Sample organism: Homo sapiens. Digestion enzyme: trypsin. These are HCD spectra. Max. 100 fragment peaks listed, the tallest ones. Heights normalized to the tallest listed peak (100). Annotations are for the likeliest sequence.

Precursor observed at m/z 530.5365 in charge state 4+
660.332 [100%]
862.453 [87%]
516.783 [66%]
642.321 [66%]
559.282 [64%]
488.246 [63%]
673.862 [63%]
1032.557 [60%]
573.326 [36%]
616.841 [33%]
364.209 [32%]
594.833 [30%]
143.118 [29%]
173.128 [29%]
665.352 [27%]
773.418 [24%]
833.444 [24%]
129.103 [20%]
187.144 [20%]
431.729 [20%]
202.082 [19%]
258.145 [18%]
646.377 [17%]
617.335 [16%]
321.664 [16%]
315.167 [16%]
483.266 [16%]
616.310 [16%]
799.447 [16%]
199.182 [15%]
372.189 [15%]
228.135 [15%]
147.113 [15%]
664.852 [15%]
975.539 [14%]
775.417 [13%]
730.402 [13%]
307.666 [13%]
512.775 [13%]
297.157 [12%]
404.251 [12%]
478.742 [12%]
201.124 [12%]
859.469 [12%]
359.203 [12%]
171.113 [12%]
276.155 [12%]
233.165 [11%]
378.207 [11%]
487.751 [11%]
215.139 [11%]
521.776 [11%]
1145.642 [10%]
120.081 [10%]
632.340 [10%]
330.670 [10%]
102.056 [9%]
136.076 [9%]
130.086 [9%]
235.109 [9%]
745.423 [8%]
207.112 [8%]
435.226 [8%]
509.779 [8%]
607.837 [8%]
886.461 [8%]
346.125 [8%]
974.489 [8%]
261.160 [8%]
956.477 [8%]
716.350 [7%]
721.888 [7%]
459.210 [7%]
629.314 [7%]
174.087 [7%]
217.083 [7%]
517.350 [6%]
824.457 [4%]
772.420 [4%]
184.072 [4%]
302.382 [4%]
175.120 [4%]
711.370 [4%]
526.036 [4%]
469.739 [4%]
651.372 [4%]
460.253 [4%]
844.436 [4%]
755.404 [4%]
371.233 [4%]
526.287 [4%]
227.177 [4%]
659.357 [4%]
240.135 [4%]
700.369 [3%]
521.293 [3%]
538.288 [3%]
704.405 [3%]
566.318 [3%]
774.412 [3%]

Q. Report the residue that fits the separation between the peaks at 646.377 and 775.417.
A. The observed gap, 129.040, agrees with the residue mass of glutamate (E), 129.043.

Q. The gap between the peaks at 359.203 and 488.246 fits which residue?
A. The spacing of 129.043 matches glutamate (E), whose residue mass is 129.043.

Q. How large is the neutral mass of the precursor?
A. 2118.117 Da, i.e. (m/z − 1.00728) × 4.

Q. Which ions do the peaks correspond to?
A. 147.11 -> y1 +K | 276.16 -> y2 +E | 404.25 -> y3 +K | 646.38 -> y5 +EL | 775.42 -> y6 +E | 862.45 -> y7 +S | 431.73 -> y7 2+ | 975.54 -> y8 +I | 1032.56 -> y9 +G | 516.78 -> y9 2+ | 1145.64 -> y10 +L | 573.33 -> y10 2+ | 616.84 -> y11 2+ +S | 673.86 -> y12 2+ +N | 730.40 -> y13 2+ +L | 359.20 -> b3 +RTT | 488.25 -> b4 +E | 559.28 -> b5 +A | 660.33 -> b6 +T | 330.67 -> b6 2+ | 773.42 -> b7 +L | 974.49 -> b9 +NS | 487.75 -> b9 2+ | 129.10 -> y1-H2O | 130.09 -> y1-NH3 | 258.15 -> y2-H2O | 844.44 -> y7-H2O | 607.84 -> y11-H2O 2+ | 664.85 -> y12-H2O 2+ | 665.35 -> y12-NH3 2+ | 721.89 -> y13-NH3 2+ | 772.42 -> y14-NH3 2+ | 642.32 -> b6-H2O | 321.66 -> b6-H2O 2+ | 755.40 -> b7-H2O | 378.21 -> b7-H2O 2+ | 435.23 -> b8-H2O 2+ | 956.48 -> b9-H2O | 478.74 -> b9-H2O 2+ | 460.25 -> a4 | 632.34 -> a6 | 745.42 -> a7 | 526.04 -> precursor-H2O 4+ | 143.12 -> int LG-CO | 171.11 -> int LG | 173.13 -> int SL-CO | 174.09 -> int NS-CO | 184.07 -> int NS-H2O | 187.14 -> int TL-CO | 201.12 -> int SL | 202.08 -> int NS | 215.14 -> int TL | 217.08 -> int SE | 228.14 -> int LN | 297.16 -> int LNS-H2O | 315.17 -> int LNS | 346.13 -> int SEE | 372.19 -> int NSLG | 459.21 -> int ISEE | 102.06 -> imm(E) | 526.29 -> precursor-H2O 4+ M+1

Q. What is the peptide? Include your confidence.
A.
1. RTTEATLNSLGISEELKEK (prob. 0.99)